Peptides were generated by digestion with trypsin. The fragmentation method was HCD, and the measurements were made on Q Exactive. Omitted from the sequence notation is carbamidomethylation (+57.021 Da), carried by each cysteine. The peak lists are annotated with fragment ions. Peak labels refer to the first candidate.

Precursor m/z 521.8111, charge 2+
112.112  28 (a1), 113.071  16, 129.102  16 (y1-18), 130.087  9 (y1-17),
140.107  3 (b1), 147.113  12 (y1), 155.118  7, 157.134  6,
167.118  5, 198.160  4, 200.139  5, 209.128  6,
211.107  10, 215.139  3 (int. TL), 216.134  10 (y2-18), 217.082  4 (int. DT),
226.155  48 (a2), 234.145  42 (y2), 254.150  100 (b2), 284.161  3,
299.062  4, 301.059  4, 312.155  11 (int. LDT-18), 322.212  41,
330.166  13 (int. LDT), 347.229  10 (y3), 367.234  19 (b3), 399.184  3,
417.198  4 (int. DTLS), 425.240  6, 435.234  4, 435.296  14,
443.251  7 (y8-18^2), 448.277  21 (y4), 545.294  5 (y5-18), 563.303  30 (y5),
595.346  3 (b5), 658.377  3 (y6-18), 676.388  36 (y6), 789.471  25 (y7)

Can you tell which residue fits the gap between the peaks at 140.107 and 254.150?
Taking the difference yields 114.043, in agreement with asparagine (N), residue mass 114.043.

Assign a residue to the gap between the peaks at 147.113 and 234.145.
Observed 87.032, residue mass 87.032, matched to serine (S).

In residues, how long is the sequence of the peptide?
Peptide length = 9 residues.

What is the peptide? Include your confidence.
[Delta:H(2)C(2)]-LNILDTLSK [strong]

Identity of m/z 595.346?
For m/z 595.346, the assignment is b5: the first 5 residues (LNILD), charge 1+.

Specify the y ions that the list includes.
y1, y2, y3, y4, y5, y6 and y7.